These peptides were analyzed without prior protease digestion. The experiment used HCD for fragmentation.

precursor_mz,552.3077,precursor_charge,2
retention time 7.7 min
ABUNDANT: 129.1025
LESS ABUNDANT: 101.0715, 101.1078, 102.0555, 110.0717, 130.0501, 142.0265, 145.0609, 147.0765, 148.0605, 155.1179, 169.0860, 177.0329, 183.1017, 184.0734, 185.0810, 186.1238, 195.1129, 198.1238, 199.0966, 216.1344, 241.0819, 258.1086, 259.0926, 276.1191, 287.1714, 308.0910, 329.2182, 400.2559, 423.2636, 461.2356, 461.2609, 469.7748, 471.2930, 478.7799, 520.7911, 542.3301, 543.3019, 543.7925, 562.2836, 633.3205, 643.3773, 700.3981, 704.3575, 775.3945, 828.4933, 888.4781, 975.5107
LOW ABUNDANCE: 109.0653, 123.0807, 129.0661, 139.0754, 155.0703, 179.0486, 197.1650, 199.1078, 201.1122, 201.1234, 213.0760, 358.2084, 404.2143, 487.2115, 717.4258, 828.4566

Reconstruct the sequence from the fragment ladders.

The 2+ precursor ion, m/z 552.3077, has neutral mass 1102.601 Da.

y ions, from the C-terminus, starting at water plus a proton (19.018):
y1 148.0605: +129.0427 = E
y2 276.1191: +128.0586 = Q
y3 404.2143: +128.0952 = K
y4 461.2356: +57.0213 = G
y5 562.2836: +101.0480 = T
y6 633.3205: +71.0369 = A
y7 704.3575: +71.0370 = A
y8 775.3945: +71.0370 = A
y9 888.4781: +113.0836 = L/I
y10 975.5107: +87.0326 = S
Step from the final y ion to the whole peptide (MH+): 128.10 = K

Stepping through the b ions from the N-terminus, beginning from a proton (1.007):
b2 216.1344: +215.1271 = a mass that would fit K + S
b3 329.2182: +113.0838 = L/I
b4 400.2559: +71.0377 = A
b5 471.2930: +71.0371 = A
b6 542.3301: +71.0371 = A
b7 643.3773: +101.0472 = T
b8 700.3981: +57.0208 = G
b9 828.4933: +128.0952 = K
Step from the final b ion to the whole peptide (MH+ - H2O): 257.10 = a mass that would fit A + W, or E + Q

For the matched peptide, KSLAAATGKQE, the calculated mass is 1102.598 Da. The steps do not tell L from I, so the letters chosen there are not shown by the ladders.

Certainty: very high
Fragment assignments: 101.0715 (Imm-Q), 101.1078 (a1), 102.0555 (Imm-E), 130.0501 (y1-H2O), 148.0605 (y1), 186.1238 (int. GK), 198.1238 (b2-H2O), 199.1078 (b2-NH3), 201.1234 (int. SL), 216.1344 (b2), 258.1086 (y2-H2O), 259.0926 (y2-NH3), 276.1191 (y2), 287.1714 (int. TGK), 329.2182 (b3), 358.2084 (int. ATGK), 400.2559 (b4), 404.2143 (y3), 461.2356 (y4), 469.7748 (b10-H2O^2), 471.2930 (b5), 478.7799 (b10^2), 542.3301 (b6), 543.3019 (precursor-H2O^2), 543.7925 (precursor-NH3^2), 562.2836 (y5), 633.3205 (y6), 643.3773 (b7), 700.3981 (b8), 704.3575 (y7), 775.3945 (y8), 828.4933 (b9), 888.4781 (y9), 975.5107 (y10)